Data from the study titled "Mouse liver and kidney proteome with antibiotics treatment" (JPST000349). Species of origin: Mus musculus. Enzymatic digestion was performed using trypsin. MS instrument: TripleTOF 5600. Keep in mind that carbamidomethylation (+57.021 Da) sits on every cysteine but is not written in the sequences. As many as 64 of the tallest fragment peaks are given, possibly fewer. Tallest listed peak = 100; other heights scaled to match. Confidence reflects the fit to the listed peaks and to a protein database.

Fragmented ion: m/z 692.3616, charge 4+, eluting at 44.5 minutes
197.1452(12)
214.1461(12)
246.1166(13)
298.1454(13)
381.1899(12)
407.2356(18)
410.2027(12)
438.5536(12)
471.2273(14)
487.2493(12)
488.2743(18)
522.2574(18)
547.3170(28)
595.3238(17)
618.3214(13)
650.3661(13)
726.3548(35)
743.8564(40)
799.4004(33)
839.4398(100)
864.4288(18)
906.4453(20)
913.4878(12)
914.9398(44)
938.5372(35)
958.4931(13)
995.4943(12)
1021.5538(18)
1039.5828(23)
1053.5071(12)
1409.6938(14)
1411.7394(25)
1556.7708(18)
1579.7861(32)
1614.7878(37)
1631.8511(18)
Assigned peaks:
| m/z | ion |
|---|---|
| 547.3170 | y5 |
| 743.8564 | y13++ |
| 1614.7878 | y14 |
| 864.4288 | y15++ |
| 914.9398 | y16++ |
| 595.3238 | b5 |
| 726.3548 | b6 |
| 839.4398 | b7 |
| 1039.5828 | b9 |
| 906.4453 | y16-NH3++ |
| 1021.5538 | b9-H2O |
| 410.2027 | int(VYF) |
Call: KGVYFMLVTLQSQEDNTHKETGIK [very likely, 90%]
Calculated monoisotopic mass: 2765.4058 Da; Mass error: +4.1 ppm; Share of listed intensity explained: 49%; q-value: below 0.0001; From protein: Bile salt export pump (Abcb11, Q9QY30); Residues: 647-670; Order not shown by the fragments: K1-F5, S12-K19, E20-K24